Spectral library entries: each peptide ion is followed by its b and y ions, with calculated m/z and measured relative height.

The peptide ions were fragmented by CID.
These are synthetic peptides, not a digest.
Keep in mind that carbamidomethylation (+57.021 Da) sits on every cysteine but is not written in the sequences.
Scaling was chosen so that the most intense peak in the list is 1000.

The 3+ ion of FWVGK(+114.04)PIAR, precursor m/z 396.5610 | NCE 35
175.119 20 y1; 228.650 380 y4++; 246.156 50 y2; 334.155 140 b2; 349.719 30 y5++;
359.240 110 y3; 366.695 850 b5++; 378.230 1000 y6++; 415.221 30 b6++; 427.764 190 y7++;
433.223 190 b3; 456.293 940 y4; 471.763 40 b7++; 490.245 110 b4; 507.282 40 b8++;
520.804 20 y8++; 732.383 110 b5

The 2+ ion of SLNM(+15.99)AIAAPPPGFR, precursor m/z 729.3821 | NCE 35
476.262 20 y4; 533.239 20 b5; 573.314 40 y5; 629.324 100 y12++; 646.323 90 b6;
670.367 1000 y6; 717.360 70 b7; 741.404 170 y7; 788.397 390 b8; 812.441 230 y8;
885.450 30 b9; 925.525 50 y9; 982.503 10 b10; 996.562 20 y10; 1257.641 40 y12

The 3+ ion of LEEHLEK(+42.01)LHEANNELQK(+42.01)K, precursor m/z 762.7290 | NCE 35
243.134 70 b2; 279.684 10 y4++; 317.218 170 y2; 372.177 140 b3; 376.185 10 b6++;
401.227 40 y6++; 445.277 120 y3; 458.248 20 y7++; 461.237 60 b7++; 509.235 190 b4;
517.779 20 b8++; 558.361 340 y4; 586.309 300 b9++; 622.320 360 b5; 626.818 230 y10++;
650.830 300 b10++; 683.360 200 y11++; 686.349 360 b11++; 687.404 240 y5; 743.370 270 b12++;
751.362 300 b6; 768.412 100 y12++; 800.392 120 b13++; 801.446 180 y6; 832.934 850 y13++;
864.913 340 b14++; 889.476 1000 y14++; 915.489 330 y7; 921.468 530 b7; 958.005 610 y15++;
985.484 480 b16++; 986.527 640 y8; 1022.527 380 y16++; 1034.552 390 b8; 1070.537 420 b17++;
1087.048 30 y17++; 1115.569 520 y9; 1171.611 50 b9; 1252.628 140 y10; 1300.653 30 b10;
1365.712 30 y11; 1599.776 20 b13

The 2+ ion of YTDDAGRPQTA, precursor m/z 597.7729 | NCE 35
191.103 60 y2; 265.118 220 b2; 380.145 280 b3; 416.214 690 y4; 438.696 30 b8++;
465.717 50 y9++; 495.172 290 b4; 502.725 80 b9++; 516.241 120 y10++; 553.249 670 b10++;
566.209 360 b5; 572.315 130 y5; 623.231 60 b6; 629.337 720 y6; 700.374 260 y7;
779.332 1000 b7; 815.401 320 y8; 930.428 650 y9; 1004.443 190 b9; 1031.475 50 y10

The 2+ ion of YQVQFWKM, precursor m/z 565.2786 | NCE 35
278.153 350 y2; 292.129 620 b2; 370.183 10 y5++; 391.198 240 b3; 419.718 40 y6++;
464.233 240 y3; 483.747 40 y7++; 490.753 250 b7++; 519.256 210 b4; 611.301 300 y4;
666.325 150 b5; 739.360 340 y5; 838.428 1000 y6; 852.404 650 b6; 966.487 30 y7;
980.499 210 b7

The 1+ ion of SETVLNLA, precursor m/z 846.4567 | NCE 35
417.198 30 b4; 430.266 50 y4; 529.334 20 y5; 530.282 100 b5; 630.382 40 y6;
644.325 170 b6; 757.409 1000 b7